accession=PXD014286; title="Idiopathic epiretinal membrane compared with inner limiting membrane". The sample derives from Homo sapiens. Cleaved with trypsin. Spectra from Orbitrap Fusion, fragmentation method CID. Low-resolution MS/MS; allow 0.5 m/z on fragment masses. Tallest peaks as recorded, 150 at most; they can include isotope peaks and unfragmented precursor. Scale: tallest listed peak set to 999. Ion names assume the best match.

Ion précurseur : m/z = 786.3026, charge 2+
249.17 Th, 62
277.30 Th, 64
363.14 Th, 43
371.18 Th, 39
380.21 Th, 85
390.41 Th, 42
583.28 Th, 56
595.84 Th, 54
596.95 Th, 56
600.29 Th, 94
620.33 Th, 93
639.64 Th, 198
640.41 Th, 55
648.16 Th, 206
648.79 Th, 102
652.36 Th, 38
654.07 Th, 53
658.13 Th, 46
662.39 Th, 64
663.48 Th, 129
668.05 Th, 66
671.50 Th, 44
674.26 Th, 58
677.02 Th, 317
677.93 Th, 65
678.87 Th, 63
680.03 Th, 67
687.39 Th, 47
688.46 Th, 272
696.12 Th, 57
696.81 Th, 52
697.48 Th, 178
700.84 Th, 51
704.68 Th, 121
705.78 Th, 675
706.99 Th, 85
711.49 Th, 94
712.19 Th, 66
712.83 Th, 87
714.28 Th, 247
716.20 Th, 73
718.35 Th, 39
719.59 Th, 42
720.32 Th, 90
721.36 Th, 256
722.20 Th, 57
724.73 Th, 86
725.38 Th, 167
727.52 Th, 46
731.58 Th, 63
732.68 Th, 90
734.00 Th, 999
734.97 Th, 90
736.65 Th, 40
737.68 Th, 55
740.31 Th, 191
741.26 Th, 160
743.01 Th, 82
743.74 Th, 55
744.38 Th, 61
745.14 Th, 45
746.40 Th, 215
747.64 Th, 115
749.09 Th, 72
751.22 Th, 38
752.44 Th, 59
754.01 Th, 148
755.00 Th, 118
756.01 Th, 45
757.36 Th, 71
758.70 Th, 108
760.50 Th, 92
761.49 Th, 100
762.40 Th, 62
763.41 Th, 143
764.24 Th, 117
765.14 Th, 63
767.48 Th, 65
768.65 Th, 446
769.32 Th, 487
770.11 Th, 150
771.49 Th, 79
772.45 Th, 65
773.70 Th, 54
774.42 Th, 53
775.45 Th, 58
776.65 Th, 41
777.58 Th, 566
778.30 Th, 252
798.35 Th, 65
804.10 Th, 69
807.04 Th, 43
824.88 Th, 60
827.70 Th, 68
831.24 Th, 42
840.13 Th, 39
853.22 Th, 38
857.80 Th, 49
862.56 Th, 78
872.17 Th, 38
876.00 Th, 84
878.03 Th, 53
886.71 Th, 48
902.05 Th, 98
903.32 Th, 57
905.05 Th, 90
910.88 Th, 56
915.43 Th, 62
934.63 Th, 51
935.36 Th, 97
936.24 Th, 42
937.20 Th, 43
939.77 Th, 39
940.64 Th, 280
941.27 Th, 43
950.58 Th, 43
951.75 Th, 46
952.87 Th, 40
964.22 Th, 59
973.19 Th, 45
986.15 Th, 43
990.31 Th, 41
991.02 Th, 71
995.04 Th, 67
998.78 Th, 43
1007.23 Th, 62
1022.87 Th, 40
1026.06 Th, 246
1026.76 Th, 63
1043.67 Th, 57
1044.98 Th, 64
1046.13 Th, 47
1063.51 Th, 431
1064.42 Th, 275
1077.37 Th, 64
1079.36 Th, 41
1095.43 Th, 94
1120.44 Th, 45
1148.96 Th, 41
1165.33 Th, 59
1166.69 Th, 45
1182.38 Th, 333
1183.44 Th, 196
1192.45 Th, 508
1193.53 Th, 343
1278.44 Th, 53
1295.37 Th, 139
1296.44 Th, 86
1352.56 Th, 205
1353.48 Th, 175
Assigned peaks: 380.21 y3 +C(cam)NS, 798.35 y6 +C(cam)EE, 935.36 y7 +H, 1095.43 y8 +C(cam), 1182.38 y9 +S, 1295.37 y10 +L, 648.16 y10²⁺, 277.30 b2 +YI, 390.41 b3 +L, 774.42 b6 +SC(cam)H, 1063.51 b8 +C(cam)E, 1192.45 b9 +E, 1352.56 b10 +C(cam), 677.02 b10²⁺, 734.00 b11²⁺ +N, 363.14 y3-NH3, 1077.37 y8-H2O, 249.17 a2, 777.58 precursor-H2O²⁺, 936.24 y7+i, 1064.42 b8+i, 1183.44 y9+i, 1193.53 b9+i, 1296.44 y10+i, 1353.48 b10+i
First choice: YILSC(cam)HC(cam)EEC(cam)NS
Match confidence: near certain
Modified residues: carbamidomethylation on C5, carbamidomethylation on C7 and carbamidomethylation on C10
Monoisotopic mass: 1570.5850 Da
Precursor mass error: +3.6 ppm
Cleavages seen: 9 of 11
Species: Homo sapiens
Stretches of unproven order: Y1-I2, C7-E8